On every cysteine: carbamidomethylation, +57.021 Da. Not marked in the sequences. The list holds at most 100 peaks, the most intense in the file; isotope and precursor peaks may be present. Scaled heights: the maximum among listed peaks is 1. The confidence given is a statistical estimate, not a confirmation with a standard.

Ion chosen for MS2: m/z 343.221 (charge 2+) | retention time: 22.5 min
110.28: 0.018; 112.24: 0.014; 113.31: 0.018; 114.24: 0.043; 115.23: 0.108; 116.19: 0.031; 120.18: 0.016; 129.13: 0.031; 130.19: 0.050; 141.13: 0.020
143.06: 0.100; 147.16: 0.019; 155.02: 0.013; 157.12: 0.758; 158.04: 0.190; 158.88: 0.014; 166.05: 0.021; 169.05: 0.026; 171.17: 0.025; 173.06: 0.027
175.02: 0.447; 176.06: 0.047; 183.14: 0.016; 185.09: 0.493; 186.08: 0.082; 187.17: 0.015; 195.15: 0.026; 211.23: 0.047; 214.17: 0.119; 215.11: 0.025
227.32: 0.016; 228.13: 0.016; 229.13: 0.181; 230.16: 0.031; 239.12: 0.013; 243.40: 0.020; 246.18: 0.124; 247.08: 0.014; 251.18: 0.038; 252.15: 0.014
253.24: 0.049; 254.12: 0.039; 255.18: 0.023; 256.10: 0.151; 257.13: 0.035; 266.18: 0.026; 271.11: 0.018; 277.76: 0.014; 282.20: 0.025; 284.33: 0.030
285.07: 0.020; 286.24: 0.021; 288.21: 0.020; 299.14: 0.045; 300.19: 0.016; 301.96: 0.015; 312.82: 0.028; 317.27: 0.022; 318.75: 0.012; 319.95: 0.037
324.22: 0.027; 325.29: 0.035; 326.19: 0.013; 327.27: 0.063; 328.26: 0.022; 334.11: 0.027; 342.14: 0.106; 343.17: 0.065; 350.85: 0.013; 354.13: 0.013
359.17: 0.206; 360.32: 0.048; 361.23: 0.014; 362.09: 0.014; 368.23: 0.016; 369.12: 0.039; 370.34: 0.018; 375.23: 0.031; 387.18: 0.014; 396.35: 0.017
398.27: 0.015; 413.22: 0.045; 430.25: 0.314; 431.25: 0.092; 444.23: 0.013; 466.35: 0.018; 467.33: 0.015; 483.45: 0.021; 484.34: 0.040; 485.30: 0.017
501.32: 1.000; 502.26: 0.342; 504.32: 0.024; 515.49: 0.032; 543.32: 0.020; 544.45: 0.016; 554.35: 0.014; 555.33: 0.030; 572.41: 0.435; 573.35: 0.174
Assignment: LAAALAR - 60% / LAAAIAR - 25% / IAAALAR - 5% / LAAAALR - 5%
Labelled peaks for the first candidate: 157.12 a2; 175.02 y1; 185.09 b2; 229.13 y2-NH3; 246.18 y2; 256.10 b3; 327.27 b4; 359.17 y3; 360.32 y3 iso1; 413.22 y4-NH3; 430.25 y4; 431.25 y4 iso1; 501.32 y5; 502.26 y5 iso1; 555.33 y6-NH3; 572.41 y6; 573.35 y6 iso1

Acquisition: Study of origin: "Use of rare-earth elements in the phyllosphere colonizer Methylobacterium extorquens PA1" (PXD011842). The origin of the sample is Methylorubrum extorquens PA1. Sample details: strain: PA1; material: bacterial cells. Proteolysis was carried out with trypsin. Acquisition details: instrument Orbitrap Fusion, fragmentation HCD. Fragment masses are of low resolution, good to about 0.5 m/z.